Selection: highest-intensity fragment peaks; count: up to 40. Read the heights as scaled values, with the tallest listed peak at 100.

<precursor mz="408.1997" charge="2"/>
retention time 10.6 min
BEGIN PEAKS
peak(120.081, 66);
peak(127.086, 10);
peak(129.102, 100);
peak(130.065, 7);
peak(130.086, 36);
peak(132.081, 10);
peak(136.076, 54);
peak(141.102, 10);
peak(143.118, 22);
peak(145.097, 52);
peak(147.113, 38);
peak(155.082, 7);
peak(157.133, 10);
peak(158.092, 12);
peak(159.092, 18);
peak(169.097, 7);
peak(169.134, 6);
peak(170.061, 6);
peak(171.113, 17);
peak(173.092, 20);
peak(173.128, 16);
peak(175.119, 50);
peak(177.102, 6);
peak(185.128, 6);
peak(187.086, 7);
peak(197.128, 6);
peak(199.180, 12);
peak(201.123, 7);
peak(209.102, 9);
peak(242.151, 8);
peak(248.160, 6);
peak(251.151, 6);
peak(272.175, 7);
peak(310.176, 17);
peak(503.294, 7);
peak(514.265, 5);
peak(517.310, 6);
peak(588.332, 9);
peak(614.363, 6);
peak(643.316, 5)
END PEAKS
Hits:
1. TAEGFYK - 95%
Formula: C38H54N8O12
Calculated mass: 814.3861 Da
Precursor mass error: -1.6 ppm
Bond coverage: 4 of 6
Ions assigned: 120.081 Imm-F, 129.102 y1-18, 130.086 y1-17, 136.076 Imm-Y, 145.097 a2, 147.113 y1, 155.082 b2-18, 173.092 b2, 310.176 y2, 514.265 y4

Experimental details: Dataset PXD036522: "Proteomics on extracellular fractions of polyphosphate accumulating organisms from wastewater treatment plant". An enrichment culture of polyphosphate accumulating organisms (dominated by Ca. Accumulibacter and Dechloromonas) was grown in an anaerobic-aerobic sequencing batch reactor simulating enhanced biological phosphate removal. The carbon source was switched to uniformly 13C-labelled acetate for 32 cycles (8 days), and biomass was sampled at the end of aerobic phases to follow 13C incorporation into extracellular polymeric substance proteins and estimate protein turnover. The sample: organism: polyphosphate accumulating organism enrichment (Ca. Accumulibacter, Dechloromonas); material: extracellular polymeric substances of enrichment biomass; treatment: 13C-acetate labelling; medium: mineral medium with acetate and yeast extract; setting: anaerobic-aerobic sequencing batch reactor, end of aerobic phase; extract: alkaline EPS extraction (0.1 M NaOH, 80 °C). Proteolysis: trypsin. How were the spectra acquired? On Q Exactive, using HCD.